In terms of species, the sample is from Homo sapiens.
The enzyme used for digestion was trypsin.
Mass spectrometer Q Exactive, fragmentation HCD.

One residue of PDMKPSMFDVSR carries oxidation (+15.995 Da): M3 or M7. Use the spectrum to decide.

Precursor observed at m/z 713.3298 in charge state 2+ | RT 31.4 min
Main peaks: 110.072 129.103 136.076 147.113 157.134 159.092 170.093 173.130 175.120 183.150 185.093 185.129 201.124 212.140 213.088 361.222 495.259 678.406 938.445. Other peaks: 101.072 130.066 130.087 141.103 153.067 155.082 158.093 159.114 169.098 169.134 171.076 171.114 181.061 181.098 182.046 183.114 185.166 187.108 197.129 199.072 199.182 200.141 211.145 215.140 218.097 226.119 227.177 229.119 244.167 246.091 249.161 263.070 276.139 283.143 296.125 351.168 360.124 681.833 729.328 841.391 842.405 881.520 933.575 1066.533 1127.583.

The peptide is PDM(ox)KPSMFDVSR; the site is M3. Fits M3, not M7: b3 at 360.124, y8 at 938.445 and y9 at 1066.533.

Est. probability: 0.99
Labelled peaks:
175.120 → y1
361.222 → y3
841.391 → y7
938.445 → y8
1066.533 → y9
213.088 → b2
360.124 → b3
158.093 → y1-NH3
296.125 → b3-CH4SO
185.093 → a2